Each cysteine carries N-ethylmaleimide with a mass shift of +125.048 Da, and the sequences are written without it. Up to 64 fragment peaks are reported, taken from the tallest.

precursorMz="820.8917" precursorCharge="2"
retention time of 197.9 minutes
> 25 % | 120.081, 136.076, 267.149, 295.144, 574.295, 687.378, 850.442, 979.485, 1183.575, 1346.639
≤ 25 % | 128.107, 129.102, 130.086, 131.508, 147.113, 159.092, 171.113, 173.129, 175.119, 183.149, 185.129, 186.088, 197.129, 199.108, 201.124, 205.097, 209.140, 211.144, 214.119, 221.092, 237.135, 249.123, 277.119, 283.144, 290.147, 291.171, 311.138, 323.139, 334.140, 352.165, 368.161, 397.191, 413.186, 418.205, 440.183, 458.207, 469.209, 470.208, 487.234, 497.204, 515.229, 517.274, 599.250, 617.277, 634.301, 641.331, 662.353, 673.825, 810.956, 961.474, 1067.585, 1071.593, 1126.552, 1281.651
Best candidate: FFYGFEYLGVQDR
Confidence: very strong, 99%
Runners-up: n/a
Mods: none
Molecular formula: C80H105N17O21
Cleavages seen: 11 of 12
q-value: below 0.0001
Measured neutral mass: 1639.769 Da
Stretches of unproven order: none
Peaks accounted for:
ion	m/z
immonium F	120.081
immonium Y	136.076
internal-LG	171.113
y1	175.119
internal-GF	205.097
internal-YG	221.092
internal-FE-CO	249.123
a2	267.149
internal-FE	277.119
internal-FY-CO	283.144
y2	290.147
b2	295.144
internal-FY	311.138
internal-GFE	334.140
internal-FYG	368.161
y3	418.205
internal-FEY	440.183
b3	458.207
a4	487.234
internal-YGFE	497.204
b4	515.229
y4	517.274
y5	574.295
y11(2+)	673.825
y6	687.378
y7	850.442
y8-H2O	961.474
y8	979.485
y9	1126.552
y10	1183.575
y11	1346.639

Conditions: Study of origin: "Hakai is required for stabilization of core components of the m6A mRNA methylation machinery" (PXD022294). The sample comes from Drosophila melanogaster. Cleaved with trypsin. Fragmentation was carried out by HCD, with Q Exactive Plus as the instrument.